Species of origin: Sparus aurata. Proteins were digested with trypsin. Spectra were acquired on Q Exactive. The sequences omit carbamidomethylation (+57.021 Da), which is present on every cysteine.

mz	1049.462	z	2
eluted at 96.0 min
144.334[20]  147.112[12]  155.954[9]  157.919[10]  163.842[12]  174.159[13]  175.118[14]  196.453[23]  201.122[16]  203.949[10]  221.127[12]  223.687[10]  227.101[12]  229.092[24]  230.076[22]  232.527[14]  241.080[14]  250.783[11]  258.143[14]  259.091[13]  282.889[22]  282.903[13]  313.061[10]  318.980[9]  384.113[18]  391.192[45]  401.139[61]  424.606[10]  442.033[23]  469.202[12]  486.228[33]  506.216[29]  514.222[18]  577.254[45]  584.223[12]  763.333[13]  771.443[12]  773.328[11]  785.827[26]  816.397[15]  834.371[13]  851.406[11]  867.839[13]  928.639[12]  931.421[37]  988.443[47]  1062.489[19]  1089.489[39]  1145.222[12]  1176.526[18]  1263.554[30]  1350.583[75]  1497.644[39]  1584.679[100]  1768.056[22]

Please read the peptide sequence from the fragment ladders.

The neutral mass of the precursor (m/z 1049.462, 2+) is 2096.909 Da.

Reading the y ions from the C-terminus, with water plus a proton (19.018) as the start:
y1 175.118: +156.100 = R
y3 391.192: +216.074 = a gap that may be D + T, or E + S (this step gives no order)
y4 506.216: +115.024 = D
y5 577.254: +71.038 = A
y6 763.333: +186.079 = W
y7 834.371: +71.038 = A
y8 931.421: +97.050 = P
y9 988.443: +57.022 = G
y10 1089.489: +101.046 = T
y11 1176.526: +87.037 = S
y12 1263.554: +87.028 = S
y13 1350.583: +87.029 = S
y14 1497.644: +147.061 = F
y15 1584.679: +87.035 = S
Delta (MH+ - last y): 513.24 = an unresolved gap

b ladder from the N-terminus, baseline proton = 1.007:
b2 229.092: +228.085 = a gap that may be M + P, or N + N (this step gives no order)
b4 401.139: +172.047 = a gap that may be D + G (this step gives no order)
b5 514.222: +113.083 = L/I

Result: [228.085][172.047]LSFSSSTGPAWAD[216.074]R, incomplete where a mass is shown. Each L may be isoleucine.

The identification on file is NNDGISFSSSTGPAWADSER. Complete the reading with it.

228.085: NN, 228.086 by calculation
172.047: DG, 172.048 by calculation
216.074: SE, 216.075 by calculation
Calculated mass 2096.904 Da; observed 2096.909 Da.

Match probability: 0.99
Peak labels:
y1 175.118
y3 391.192
y4 506.216
y5 577.254
y6 763.333
y7 834.371
y8 931.421
y9 988.443
y10 1089.489
y11 1176.526
y12 1263.554
y13 1350.583
y14 1497.644
y15 1584.679
b2 229.092
b4 401.139
b5 514.222
b4-NH3 384.113
b6-NH3 584.223
a5 486.228
internal-IS 201.122
internal-ND 230.076
internal-GIS 258.143